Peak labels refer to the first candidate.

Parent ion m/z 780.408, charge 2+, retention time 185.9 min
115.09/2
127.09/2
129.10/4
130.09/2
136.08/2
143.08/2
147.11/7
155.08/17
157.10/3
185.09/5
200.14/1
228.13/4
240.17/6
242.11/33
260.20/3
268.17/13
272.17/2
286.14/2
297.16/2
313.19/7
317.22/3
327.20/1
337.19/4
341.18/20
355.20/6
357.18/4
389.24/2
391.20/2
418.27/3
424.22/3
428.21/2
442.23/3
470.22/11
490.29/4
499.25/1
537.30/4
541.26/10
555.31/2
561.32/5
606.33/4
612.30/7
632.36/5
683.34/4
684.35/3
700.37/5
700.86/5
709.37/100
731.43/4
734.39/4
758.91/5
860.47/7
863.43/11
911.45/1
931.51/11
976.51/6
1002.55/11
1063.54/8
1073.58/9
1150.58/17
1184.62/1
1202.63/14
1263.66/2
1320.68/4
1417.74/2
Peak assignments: [(147.11, "y(1)"), (260.20, "y(2)"), (317.22, "y(3)"), (418.27, "y(4)"), (606.33, "y(6)"), (734.39, "y(7)"), (863.43, "y(8)"), (976.51, "y(9)"), (1063.54, "y(10)"), (1150.58, "y(11)"), (1263.66, "y(12)"), (1320.68, "y(13)"), (1417.74, "y(14)"), (709.37, "y(14)++"), (143.08, "b(1)"), (297.16, "b(3)"), (129.10, "y(1)-H2O"), (130.09, "y(1)-NH3"), (700.37, "y(14)-H2O++"), (115.09, "a(1)"), (127.09, "int. PG-CO"), (155.08, "int. PG"), (268.17, "int. PGI"), (355.20, "int. PGIS"), (428.21, "int. IEQG"), (442.23, "int. PGISS"), (555.31, "int. PGISSI"), (700.86, "y(14)-H2O++ 13C")]
Proposed peptides: {"(+43.01)-VPGISSIEQGMTGLK": "high, 99%"}
Mods: carbamylation on the N-terminus; Formula: C66H114N18O23S; Calculated monoisotopic mass: 1558.8025 Da; Bond coverage: 13 of 14; From protein: YTH domain-containing family protein 3 (YTHDF3, Q7Z739); Protein positions: 181-195; Protein's organism: Homo sapiens; Precursor neutral mass: 1558.801 Da; Order taken from the database: G10-M11

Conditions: The sample was taken from Homo sapiens. Sample conditions: material: cells; strain: 143B.TK- and its rho0 derivative (mixed); method: SILAC labelling, Q Exactive; silac mix: rho0 cells versus parental 143B.TK- cells. Enzyme: trypsin. Peptides were fragmented with HCD.